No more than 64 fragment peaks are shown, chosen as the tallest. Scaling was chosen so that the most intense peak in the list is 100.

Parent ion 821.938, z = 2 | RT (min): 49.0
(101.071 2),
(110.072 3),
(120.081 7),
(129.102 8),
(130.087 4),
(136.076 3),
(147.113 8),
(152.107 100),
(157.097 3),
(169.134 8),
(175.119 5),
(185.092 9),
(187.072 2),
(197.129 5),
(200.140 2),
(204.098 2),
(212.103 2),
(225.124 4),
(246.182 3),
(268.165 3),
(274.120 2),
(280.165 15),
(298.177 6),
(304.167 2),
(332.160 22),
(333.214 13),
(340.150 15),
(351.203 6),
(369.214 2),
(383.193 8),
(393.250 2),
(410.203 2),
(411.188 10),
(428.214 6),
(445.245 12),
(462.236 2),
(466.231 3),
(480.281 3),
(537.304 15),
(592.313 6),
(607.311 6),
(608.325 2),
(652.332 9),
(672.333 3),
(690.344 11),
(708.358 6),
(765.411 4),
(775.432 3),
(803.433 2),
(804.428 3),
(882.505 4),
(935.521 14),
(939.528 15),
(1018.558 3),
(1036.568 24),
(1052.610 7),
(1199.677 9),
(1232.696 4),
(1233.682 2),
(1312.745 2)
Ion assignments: 101.071 -> Imm-Q, 120.081 -> Imm-F, 129.102 -> y1-18, 130.087 -> y1-17, 147.113 -> y1, 197.129 -> a2, 225.124 -> b2, 246.182 -> y2, 333.214 -> y3, 340.150 -> b3, 351.203 -> int(AK(+68.03)T-18), 369.214 -> int(AK(+68.03)T), 383.193 -> a4, 411.188 -> b4, 480.281 -> y4, 537.304 -> y5, 607.311 -> b5, 652.332 -> y6, 690.344 -> b6-18, 708.358 -> b6, 765.411 -> y7, 803.433 -> b7-18, 935.521 -> y9, 1018.558 -> y10-18, 1036.568 -> y10, 1232.696 -> y11
First choice: (-17.03)-QIDAK(+68.03)TLGLDGFSVK
Confidence: 99%
Share of listed intensity explained: 42% | Taxon: Escherichia coli | Stretches of unproven order: Q1-I2, L7-G8

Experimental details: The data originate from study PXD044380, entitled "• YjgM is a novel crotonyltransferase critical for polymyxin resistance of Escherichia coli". Sample source (organism): Escherichia coli. Proteolysis: trypsin. The spectra come from Q Exactive, and fragmentation was by HCD.